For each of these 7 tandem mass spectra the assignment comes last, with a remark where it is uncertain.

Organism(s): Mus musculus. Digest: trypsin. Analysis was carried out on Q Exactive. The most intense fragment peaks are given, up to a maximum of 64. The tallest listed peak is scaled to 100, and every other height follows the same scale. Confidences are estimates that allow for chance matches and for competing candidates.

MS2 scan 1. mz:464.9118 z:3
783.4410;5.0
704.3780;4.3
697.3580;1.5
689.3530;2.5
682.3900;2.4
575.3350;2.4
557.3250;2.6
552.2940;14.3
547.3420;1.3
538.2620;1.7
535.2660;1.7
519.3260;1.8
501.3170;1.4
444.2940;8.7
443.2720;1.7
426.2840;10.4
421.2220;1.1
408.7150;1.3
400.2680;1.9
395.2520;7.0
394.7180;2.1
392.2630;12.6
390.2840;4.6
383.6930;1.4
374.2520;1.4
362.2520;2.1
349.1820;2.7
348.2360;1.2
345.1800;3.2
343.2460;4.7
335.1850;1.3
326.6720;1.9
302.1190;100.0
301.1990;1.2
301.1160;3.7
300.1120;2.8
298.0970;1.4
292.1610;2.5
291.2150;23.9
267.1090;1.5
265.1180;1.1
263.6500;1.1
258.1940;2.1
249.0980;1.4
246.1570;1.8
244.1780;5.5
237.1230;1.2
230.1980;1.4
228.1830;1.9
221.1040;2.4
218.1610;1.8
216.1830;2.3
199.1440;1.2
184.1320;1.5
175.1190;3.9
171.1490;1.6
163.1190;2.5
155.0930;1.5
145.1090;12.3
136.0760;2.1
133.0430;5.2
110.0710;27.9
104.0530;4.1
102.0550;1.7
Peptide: (+144.10)-VVTMEHC(+57.02)TK(+144.10)
Reliability: 99%
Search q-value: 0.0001
Peptide ends: one end was not made by the enzyme
Assigned peaks:
- imm(E), 102.0550
- imm(M), 104.0530
- imm(H), 110.0710
- imm(C(cam)), 133.0430
- cleaved tag, 145.1090
- a1, 216.1830
- b1, 244.1780
- y1, 291.2150
- b2, 343.2460
- y4^2+, 345.1800
- y2-18, 374.2520
- y2, 392.2630
- b6^2+, 421.2220
- b3-18, 426.2840
- b3, 444.2940
- y3-17, 535.2660
- a4, 547.3420
- y3, 552.2940
- b4-18, 557.3250
- b4, 575.3350
- y4, 689.3530
- b5, 704.3780

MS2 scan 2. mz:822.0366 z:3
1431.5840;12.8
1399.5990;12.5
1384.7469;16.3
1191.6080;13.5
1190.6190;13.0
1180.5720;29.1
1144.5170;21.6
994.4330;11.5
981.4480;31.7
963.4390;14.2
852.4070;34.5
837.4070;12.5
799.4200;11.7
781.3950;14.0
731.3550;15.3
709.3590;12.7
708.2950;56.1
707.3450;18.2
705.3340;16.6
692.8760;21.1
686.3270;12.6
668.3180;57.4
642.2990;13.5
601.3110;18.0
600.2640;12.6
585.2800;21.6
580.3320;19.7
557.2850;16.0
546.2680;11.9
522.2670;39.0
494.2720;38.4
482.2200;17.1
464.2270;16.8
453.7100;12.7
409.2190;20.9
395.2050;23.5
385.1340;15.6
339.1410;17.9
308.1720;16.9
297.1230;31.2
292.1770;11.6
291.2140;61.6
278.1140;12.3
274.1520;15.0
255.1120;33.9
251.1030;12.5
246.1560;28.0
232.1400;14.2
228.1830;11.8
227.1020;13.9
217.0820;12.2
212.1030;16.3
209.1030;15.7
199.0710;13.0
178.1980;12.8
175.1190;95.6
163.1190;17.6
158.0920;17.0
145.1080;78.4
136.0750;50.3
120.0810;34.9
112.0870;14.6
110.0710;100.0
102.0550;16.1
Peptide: (+144.10)-YNYTLHPN(+0.98)GDYEFGLC(+57.02)EAR
Reliability: 90%
Assigned peaks:
- imm(E), 102.0550
- imm(H), 110.0710
- imm(R-17), 112.0870
- imm(F), 120.0810
- imm(Y), 136.0750
- cleaved tag, 145.1080
- y1-17, 158.0920
- y1, 175.1190
- y2, 246.1560
- internal-NY, 278.1140
- b1, 308.1720
- internal-PN(+0.98)GD, 385.1340
- y8-18^2+, 482.2200
- a3, 557.2850
- b3, 585.2800
- b4-18, 668.3180
- b4, 686.3270
- y6, 705.3340
- b5-18, 781.3950
- b5, 799.4200
- y7, 852.4070
- y8-18, 963.4390
- y8, 981.4480
- y9, 1144.5170
- y12, 1431.5840

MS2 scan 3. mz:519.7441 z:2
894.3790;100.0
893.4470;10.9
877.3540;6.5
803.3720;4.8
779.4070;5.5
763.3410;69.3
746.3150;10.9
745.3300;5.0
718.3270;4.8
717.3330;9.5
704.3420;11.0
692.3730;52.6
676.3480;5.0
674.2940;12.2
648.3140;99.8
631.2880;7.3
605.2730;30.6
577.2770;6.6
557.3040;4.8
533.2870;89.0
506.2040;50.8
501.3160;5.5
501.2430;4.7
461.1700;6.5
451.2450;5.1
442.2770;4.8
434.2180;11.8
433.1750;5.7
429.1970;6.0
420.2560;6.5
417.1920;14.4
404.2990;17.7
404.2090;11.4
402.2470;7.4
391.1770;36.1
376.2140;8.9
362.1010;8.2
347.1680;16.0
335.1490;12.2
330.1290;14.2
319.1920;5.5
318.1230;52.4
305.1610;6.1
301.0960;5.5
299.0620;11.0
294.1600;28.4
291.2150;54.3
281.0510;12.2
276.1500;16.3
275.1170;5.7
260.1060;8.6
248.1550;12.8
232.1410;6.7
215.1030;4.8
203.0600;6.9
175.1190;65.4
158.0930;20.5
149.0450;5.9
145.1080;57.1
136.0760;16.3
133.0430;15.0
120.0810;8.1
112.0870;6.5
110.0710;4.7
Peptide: (+144.10)-MN(+0.98)DVVC(+57.02)R
Reliability: 99%
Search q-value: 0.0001
Assigned peaks:
- imm(R-17), 112.0870
- imm(C(cam)), 133.0430
- cleaved tag, 145.1080
- y1-17, 158.0930
- y1, 175.1190
- internal-DV, 215.1030
- a1, 248.1550
- internal-VC(+57.02), 260.1060
- b1, 276.1500
- y2-17, 318.1230
- internal-N(+0.98)DV, 330.1290
- y2, 335.1490
- b2, 391.1770
- y3-17, 417.1920
- internal-N(+0.98)DVV, 429.1970
- y3, 434.2180
- b3, 506.2040
- y4, 533.2870
- a4, 577.2770
- b4, 605.2730
- y5-17, 631.2880
- y5, 648.3140
- a5, 676.3480
- b5, 704.3420
- y6-18, 745.3300
- y6-17, 746.3150
- y6, 763.3410

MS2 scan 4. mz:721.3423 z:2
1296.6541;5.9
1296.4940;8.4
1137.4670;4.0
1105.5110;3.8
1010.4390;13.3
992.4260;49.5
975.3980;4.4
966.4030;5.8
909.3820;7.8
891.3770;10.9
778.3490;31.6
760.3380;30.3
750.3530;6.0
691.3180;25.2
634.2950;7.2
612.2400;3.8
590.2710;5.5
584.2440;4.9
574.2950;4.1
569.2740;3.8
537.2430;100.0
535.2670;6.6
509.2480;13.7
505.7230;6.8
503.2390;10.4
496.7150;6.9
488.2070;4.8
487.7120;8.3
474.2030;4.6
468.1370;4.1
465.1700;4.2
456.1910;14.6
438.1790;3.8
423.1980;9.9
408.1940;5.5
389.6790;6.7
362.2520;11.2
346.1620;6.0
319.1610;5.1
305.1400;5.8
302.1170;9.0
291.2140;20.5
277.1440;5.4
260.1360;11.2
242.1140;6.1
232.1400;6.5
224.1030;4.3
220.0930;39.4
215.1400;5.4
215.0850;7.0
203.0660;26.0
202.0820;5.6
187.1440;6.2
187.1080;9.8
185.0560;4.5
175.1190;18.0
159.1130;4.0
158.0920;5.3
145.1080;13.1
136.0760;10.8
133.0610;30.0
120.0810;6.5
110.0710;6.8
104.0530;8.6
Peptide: (+144.10)-DYNPGSMTIVSN
Reliability: 99%
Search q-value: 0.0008
Peptide ends: one end was not made by the enzyme
Assigned peaks:
- imm(M), 104.0530
- y1, 133.0610
- imm(Y), 136.0760
- cleaved tag, 145.1080
- internal-VS-28, 159.1130
- internal-VS, 187.1080
- internal-TI-28, 187.1440
- y2-18, 202.0820
- y2-17, 203.0660
- internal-TI, 215.1400
- y2, 220.0930
- internal-PGS-18, 224.1030
- a1, 232.1400
- internal-PGS, 242.1140
- b1, 260.1360
- y3, 319.1610
- b2, 423.1980
- internal-PGSMT, 474.2030
- a3, 509.2480
- b3, 537.2430
- b4, 634.2950
- b5, 691.3180
- a6, 750.3530
- b6-18, 760.3380
- b6, 778.3490
- b7-18, 891.3770
- b7, 909.3820
- b8-18, 992.4260
- b8, 1010.4390
- b9-18, 1105.5110

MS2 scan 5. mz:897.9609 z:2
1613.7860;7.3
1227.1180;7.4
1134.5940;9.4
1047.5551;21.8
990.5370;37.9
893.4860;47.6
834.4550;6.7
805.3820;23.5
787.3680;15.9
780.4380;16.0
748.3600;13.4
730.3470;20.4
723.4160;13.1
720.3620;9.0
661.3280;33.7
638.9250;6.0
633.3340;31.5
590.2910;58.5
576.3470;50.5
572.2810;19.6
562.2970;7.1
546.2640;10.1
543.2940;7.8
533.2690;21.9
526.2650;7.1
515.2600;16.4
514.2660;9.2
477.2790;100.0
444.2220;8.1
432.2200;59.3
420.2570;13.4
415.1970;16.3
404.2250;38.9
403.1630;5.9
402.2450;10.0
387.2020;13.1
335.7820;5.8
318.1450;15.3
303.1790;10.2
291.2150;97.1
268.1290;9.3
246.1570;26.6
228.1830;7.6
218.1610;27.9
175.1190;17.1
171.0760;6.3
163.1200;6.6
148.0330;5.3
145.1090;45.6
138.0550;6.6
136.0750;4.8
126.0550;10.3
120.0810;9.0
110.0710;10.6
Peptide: (+144.10)-TGETGASGPP(+15.99)GFVGEK(+144.10)
Reliability: 75%
Other candidates: none of these (25%)
Assigned peaks:
- imm(F), 120.0810
- cleaved tag, 145.1090
- internal-P(+15.99)G, 171.0760
- a1, 218.1610
- b1, 246.1570
- internal-GPP(+15.99), 268.1290
- y1, 291.2150
- b2, 303.1790
- internal-P(+15.99)GF, 318.1450
- y2-18, 402.2450
- a3, 404.2250
- internal-PP(+15.99)GF, 415.1970
- y2, 420.2570
- b3, 432.2200
- y3, 477.2790
- internal-PP(+15.99)GFV, 514.2660
- b4-18, 515.2600
- b4, 533.2690
- a5, 562.2970
- b5-18, 572.2810
- y4, 576.3470
- b5, 590.2910
- a6, 633.3340
- b6, 661.3280
- a7, 720.3620
- y5, 723.4160
- b7-18, 730.3470
- b7, 748.3600
- y6, 780.4380
- b8-18, 787.3680
- b8, 805.3820
- y7, 893.4860
- y8, 990.5370
- y9, 1047.5551
- y10, 1134.5940

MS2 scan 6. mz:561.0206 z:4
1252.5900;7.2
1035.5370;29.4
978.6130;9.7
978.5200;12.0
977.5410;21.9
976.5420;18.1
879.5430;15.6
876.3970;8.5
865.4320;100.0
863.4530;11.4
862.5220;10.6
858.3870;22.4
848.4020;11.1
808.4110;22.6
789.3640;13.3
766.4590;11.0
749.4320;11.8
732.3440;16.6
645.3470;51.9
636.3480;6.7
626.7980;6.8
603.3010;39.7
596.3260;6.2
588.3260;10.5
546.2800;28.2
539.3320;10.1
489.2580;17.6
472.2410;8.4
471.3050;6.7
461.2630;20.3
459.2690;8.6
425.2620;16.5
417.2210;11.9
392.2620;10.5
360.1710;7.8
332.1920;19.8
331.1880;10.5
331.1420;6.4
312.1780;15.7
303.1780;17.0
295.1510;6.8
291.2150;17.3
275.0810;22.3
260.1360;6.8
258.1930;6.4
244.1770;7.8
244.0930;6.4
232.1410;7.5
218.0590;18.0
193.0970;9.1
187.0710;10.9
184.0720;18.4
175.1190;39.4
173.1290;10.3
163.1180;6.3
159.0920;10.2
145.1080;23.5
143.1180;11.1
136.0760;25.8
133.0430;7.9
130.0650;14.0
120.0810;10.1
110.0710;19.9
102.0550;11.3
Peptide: (+144.10)-SAWGGEGSLGC(+57.02)GIGYGYLHR
Reliability: 99%
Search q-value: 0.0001
Peptide ends: one end was not made by the enzyme
Assigned peaks:
- imm(E), 102.0550
- imm(H), 110.0710
- imm(C(cam)), 133.0430
- imm(Y), 136.0760
- cleaved tag, 145.1080
- imm(W), 159.0920
- y1, 175.1190
- internal-GE, 187.0710
- internal-GC(+57.02), 218.0590
- b1, 232.1410
- internal-GGE, 244.0930
- internal-GC(+57.02)G, 275.0810
- y2-17, 295.1510
- b2, 303.1780
- y2, 312.1780
- internal-LGC(+57.02), 331.1420
- y3, 425.2620
- a3, 461.2630
- b3, 489.2580
- b4, 546.2800
- y4, 588.3260
- b5, 603.3010
- y11^2+, 626.7980
- y5, 645.3470
- b6, 732.3440
- b7, 789.3640
- y6, 808.4110
- y16^2+, 848.4020
- b8-18, 858.3870
- y7, 865.4320
- b8, 876.3970
- y8, 978.5200
- y9, 1035.5370
- y11, 1252.5900

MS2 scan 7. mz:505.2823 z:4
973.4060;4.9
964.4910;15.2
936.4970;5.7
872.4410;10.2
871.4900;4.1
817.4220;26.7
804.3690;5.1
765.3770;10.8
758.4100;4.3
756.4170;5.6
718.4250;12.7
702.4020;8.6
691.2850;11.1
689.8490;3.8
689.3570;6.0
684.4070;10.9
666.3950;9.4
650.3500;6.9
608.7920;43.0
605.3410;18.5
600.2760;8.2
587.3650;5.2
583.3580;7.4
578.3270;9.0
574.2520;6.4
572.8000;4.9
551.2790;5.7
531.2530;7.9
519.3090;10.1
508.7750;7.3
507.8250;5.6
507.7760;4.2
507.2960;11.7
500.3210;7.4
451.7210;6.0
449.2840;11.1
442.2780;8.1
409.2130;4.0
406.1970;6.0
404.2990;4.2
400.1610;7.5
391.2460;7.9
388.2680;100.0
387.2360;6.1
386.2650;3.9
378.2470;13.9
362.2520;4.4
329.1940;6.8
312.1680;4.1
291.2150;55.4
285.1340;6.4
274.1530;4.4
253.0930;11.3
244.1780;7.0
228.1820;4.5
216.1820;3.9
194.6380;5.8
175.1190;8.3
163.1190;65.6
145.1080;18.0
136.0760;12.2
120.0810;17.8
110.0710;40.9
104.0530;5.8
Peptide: (+144.10)-EQEWSLAVERGLPSK(+144.10) at M+1
Reliability: 45%
Other candidates: none of these (55%)
Assigned peaks:
- cleaved tag, 145.1080
- b1, 274.1530
- y1, 291.2150
- y2, 378.2470
- b3, 531.2530
- b5, 804.3690